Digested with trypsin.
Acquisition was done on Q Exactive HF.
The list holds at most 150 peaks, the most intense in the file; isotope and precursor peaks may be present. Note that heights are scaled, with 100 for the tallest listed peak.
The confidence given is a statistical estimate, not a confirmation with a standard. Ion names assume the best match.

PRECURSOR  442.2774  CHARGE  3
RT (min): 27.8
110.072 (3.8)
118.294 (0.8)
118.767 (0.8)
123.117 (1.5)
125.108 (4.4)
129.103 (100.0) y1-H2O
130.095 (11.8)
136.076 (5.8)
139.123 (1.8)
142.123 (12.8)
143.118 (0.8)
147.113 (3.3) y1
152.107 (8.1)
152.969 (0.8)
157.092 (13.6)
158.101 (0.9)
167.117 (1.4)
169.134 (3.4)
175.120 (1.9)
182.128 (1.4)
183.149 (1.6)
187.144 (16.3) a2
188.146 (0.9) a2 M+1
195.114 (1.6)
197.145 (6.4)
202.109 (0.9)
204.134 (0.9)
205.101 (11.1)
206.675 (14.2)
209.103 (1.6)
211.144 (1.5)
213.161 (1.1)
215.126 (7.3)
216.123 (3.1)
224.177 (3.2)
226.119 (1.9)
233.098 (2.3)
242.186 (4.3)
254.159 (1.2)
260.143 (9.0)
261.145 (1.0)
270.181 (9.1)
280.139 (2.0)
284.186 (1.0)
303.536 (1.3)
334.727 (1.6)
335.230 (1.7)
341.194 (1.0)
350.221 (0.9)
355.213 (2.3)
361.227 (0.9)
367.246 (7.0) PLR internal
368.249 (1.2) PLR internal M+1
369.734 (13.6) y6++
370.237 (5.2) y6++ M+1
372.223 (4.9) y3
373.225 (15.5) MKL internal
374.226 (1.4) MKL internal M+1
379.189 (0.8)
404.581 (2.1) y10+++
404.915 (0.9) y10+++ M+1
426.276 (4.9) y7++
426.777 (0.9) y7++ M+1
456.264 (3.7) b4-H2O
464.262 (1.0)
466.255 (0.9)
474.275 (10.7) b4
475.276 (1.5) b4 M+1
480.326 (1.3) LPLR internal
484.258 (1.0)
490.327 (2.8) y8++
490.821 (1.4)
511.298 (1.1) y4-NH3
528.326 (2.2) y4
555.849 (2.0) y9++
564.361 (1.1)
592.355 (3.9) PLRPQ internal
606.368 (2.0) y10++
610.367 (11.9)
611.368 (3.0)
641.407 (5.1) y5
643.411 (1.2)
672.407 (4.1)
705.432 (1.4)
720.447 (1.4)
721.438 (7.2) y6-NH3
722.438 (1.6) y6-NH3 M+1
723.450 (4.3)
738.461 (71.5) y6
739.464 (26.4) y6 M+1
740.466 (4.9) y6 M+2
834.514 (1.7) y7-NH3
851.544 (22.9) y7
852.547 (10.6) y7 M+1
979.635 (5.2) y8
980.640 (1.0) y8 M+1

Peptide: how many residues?
The peptide is 11 residues long.

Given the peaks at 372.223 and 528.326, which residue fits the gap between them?
The gap is 156.103, which matches arginine (R), residue mass 156.101.

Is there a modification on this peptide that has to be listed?
None to report.

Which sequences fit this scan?
#1 LTMKLPLRPQK (very high)